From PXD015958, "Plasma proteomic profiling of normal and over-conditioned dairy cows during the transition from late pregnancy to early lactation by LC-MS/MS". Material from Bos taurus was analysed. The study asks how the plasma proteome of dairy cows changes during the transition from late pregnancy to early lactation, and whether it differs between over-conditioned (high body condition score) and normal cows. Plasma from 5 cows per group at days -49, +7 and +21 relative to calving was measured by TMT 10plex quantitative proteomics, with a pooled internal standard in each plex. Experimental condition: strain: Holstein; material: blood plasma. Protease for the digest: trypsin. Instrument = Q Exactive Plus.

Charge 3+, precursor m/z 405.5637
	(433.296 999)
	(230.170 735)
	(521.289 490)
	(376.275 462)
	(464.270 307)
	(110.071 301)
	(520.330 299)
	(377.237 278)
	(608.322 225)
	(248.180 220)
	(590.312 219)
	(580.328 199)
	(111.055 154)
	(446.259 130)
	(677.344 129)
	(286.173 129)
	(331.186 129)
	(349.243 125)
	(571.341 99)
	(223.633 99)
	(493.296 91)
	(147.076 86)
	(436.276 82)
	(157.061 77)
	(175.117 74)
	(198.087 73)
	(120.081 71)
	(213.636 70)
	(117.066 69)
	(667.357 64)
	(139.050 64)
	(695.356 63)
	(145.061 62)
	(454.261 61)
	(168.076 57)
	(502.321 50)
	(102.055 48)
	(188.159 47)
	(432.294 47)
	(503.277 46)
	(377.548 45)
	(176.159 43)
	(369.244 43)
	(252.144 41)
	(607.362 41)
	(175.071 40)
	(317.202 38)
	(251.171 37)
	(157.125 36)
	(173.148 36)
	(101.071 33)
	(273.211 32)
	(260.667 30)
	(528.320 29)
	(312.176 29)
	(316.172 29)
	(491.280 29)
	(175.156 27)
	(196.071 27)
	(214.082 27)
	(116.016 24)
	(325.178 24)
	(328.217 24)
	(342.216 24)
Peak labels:
376.275,y1
433.296,y2
520.330,y3
260.667,y3++
607.362,y4
377.237,b1
464.270,b2
521.289,b3
608.322,b4
695.356,b5
502.321,y3-H2O
446.259,b2-H2O
503.277,b3-H2O
590.312,b4-H2O
677.344,b5-H2O
349.243,a1
436.276,a2
493.296,a3
580.328,a4
667.357,a5
117.066,internal-SG-CO
145.061,internal-SG
147.076,internal-SS-CO
157.061,internal-SS-H2O
175.071,internal-SS
120.081,imm. F
230.170,tag ion
Leading candidate: (+229.16)-FSGSSSGK(+229.16) - almost certain, 99%
Backbone bonds with an ion: 7 of 7